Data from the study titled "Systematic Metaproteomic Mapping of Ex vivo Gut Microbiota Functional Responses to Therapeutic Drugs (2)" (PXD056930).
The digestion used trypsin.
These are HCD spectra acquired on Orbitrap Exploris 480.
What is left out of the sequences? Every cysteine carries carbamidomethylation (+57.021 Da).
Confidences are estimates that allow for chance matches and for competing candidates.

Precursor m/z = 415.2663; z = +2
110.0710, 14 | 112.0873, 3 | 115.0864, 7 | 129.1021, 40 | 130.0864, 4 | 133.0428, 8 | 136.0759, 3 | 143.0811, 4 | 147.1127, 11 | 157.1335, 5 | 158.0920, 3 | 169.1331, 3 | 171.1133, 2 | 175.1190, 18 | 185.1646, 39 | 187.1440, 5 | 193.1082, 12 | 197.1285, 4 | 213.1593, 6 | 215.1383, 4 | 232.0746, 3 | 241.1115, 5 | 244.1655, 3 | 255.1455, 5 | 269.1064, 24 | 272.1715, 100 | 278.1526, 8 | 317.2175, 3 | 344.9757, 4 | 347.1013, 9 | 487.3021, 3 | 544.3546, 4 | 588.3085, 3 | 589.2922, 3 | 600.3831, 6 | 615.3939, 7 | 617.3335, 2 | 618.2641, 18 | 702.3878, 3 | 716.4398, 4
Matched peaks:
175.1190,y1
544.3546,y5
615.3939,y6
716.4398,y7
215.1383,b2
158.0920,y1-NH3
197.1285,b2-H2O
187.1440,a2
112.0873,imm(R-NH3)
Best hit: LTAALGKR
Match confidence: highly likely, 90%
Competing matches: n/a
Modified residues: none; Chemical formula: C36H68N12O10; Calculated monoisotopic mass: 828.5181 Da; Explained intensity: 13%; Neutral mass: 828.518 Da